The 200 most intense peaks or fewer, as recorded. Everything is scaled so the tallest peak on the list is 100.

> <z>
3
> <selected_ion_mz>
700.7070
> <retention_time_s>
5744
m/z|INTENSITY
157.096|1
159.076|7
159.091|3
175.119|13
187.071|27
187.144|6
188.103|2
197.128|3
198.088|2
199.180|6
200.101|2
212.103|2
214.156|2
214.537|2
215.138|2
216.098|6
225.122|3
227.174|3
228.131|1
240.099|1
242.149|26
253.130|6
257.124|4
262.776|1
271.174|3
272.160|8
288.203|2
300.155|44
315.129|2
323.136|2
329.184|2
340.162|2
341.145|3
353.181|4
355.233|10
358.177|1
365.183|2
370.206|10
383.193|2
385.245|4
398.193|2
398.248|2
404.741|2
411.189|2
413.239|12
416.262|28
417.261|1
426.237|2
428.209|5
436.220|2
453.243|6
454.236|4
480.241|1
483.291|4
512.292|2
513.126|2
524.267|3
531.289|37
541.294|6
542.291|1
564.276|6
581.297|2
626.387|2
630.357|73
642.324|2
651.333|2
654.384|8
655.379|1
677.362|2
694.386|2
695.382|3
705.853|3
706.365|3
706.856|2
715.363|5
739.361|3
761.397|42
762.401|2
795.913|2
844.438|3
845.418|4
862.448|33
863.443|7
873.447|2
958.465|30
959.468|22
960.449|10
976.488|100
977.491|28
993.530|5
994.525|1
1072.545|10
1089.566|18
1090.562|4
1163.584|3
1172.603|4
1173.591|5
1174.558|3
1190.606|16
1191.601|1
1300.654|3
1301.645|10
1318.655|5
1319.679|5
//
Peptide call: GEILQLQQTINTMVDQLR
Chance of being right: 0.99
Modifications: none | Error: -2.5 ppm | Bonds covered: 15 of 17 | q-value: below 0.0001
Peak assignments:
159.076	a2
175.119	y1
187.071	b2
187.144	internal-TI-CO
188.103	internal-NT-CO
197.128	internal-TI-H2O
198.088	internal-NT-H2O
199.180	internal-IL-CO
214.156	internal-LQ-CO
215.138	internal-TI
216.098	internal-NT
227.174	internal-IL
242.149	internal-LQ
257.124	internal-QQ
271.174	y2-NH3
272.160	a3
288.203	y2
300.155	b3
329.184	internal-TIN
355.233	internal-ILQ
370.206	internal-QLQ
385.245	a4
398.248	y3-H2O
413.239	b4
416.262	y3
417.261	y3 13C
483.291	internal-LQLQ
524.267	b5-NH3
531.289	y4
541.294	b5
626.387	a6
630.357	y5
651.333	y11-NH3^2
654.384	b6
715.363	y12-NH3^2
761.397	y6
762.401	y6 13C
844.438	y14^2
845.418	y7-NH3
862.448	y7
958.465	y8-H2O
959.468	y8-H2O 13C
976.488	y8
977.491	y8 13C
993.530	b9-H2O
994.525	b9-H2O 13C
1072.545	y9-NH3
1089.566	y9
1090.562	y9 13C
1172.603	y10-H2O
1173.591	y10-NH3
1190.606	y10
1191.601	y10 13C
1300.654	y11-H2O
1301.645	y11-NH3

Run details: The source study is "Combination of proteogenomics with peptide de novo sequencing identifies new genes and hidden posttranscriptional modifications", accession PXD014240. Taxon: Sordaria macrospora. Sample details: strain: R19027 (wild type); genotype: wild type; genome: PRJNA391581; material: mycelium; time: 7 days; medium: BMM liquid medium; method: trypsin digestion, pH 8. Enzyme: trypsin.